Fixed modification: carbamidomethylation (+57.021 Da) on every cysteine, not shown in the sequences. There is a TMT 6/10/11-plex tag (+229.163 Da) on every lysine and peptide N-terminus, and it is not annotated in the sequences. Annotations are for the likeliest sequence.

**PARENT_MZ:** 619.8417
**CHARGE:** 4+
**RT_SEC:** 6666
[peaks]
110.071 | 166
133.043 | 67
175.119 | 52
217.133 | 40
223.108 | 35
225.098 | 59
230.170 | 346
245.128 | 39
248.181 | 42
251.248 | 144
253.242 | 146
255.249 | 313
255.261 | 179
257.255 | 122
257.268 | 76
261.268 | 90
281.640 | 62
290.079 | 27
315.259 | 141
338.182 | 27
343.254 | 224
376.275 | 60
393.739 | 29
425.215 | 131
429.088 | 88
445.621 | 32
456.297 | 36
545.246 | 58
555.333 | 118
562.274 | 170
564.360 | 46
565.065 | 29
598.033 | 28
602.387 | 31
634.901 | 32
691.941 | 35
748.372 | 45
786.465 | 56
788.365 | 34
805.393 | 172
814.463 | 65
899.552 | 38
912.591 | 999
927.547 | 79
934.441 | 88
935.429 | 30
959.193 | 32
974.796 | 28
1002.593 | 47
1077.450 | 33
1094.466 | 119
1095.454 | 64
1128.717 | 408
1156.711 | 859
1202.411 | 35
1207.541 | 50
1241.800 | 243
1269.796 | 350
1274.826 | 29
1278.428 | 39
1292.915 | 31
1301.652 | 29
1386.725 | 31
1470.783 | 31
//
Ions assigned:
175.119,y1 +R
338.182,y2 +Y
425.215,y3 +S
562.274,y4 +H
281.640,y4(2+)
748.372,y6 +SV
805.393,y7 +G
934.441,y8 +E
1094.466,y9 +C
1207.541,y10 +I
343.254,b1 +I
555.333,b3 +PD
912.591,b4 +K
1156.711,b6 +PF
1269.796,b7 +I
691.941,b8(2+) +I
545.246,y4-NH3
788.365,y7-NH3
315.259,a1
1128.717,a6
1241.800,a7
217.133,int(PF-CO)
225.098,int(HS)
245.128,int(PF)
290.079,int(CE)
602.387,int(KPF)
814.463,int(PDKPF)
927.547,int(PDKPFI)
110.071,immonium H
133.043,immonium C(cam)
230.170,intact tag
Proposed sequence: IPDKPFIICEGSVHSYR
Certainty: 99%
Monoisotopic mass: 2475.3350 Da
Precursor error: +1.1 ppm
Explained intensity: 72%
Bonds covered: 13 of 16
Measured neutral mass: 2475.338 Da

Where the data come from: Sample species: Cyprinodon variegatus. Peptides were produced with trypsin as the protease. The mass spectrometer used for acquisition was LTQ Orbitrap Elite.